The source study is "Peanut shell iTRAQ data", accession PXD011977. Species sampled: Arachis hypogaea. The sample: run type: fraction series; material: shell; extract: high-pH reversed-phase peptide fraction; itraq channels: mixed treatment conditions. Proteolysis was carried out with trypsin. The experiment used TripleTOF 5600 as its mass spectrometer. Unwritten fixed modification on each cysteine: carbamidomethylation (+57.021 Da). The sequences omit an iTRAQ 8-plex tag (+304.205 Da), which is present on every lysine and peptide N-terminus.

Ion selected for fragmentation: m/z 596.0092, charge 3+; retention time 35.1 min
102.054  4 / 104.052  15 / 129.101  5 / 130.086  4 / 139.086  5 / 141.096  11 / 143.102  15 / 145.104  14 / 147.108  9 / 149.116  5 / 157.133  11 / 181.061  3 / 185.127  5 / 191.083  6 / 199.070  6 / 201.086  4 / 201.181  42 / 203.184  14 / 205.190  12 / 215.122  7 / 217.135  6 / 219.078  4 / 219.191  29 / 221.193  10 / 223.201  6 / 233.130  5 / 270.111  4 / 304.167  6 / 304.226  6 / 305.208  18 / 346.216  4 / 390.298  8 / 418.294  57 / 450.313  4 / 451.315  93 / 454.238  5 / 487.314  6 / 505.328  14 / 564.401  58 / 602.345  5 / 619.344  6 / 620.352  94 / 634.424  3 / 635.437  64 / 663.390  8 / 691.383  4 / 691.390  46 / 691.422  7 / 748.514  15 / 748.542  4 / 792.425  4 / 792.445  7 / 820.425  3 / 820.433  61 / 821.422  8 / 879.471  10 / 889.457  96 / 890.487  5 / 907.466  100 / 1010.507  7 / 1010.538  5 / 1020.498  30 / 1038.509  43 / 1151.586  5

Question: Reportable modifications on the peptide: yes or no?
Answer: No, none.

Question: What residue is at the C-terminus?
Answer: K = lysine.

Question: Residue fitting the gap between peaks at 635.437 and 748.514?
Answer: For a gap of 113.077, the match is leucine or isoleucine (L/I), with residue mass 113.084.

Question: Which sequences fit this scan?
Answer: LSDAESMIALK, 99%

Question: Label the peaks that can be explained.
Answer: imm. E at 102.054, imm. M at 104.052, int. IA-CO at 157.133, int. IA at 185.127, int. SM-CO at 191.083, int. AE at 201.086, int. SM at 219.078, a1 at 390.298, b1 at 418.294, y1 at 451.315, b2-H2O at 487.314, b2 at 505.328, y2 at 564.401, b3-H2O at 602.345, b3 at 620.352, y3 at 635.437, a4 at 663.390, b4 at 691.390, y4 at 748.514, b5 at 820.433, a6 at 879.471, b6-H2O at 889.457, b6 at 907.466, a7 at 1010.507, b7-H2O at 1020.498, b7 at 1038.509, b8 at 1151.586

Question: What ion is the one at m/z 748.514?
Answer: The peak at m/z 748.514 comes from y4, that is, the last 4 residues (IALK), charge 1+.

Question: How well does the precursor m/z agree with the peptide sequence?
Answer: The expected m/z is 596.0129, making the error -6.1 ppm.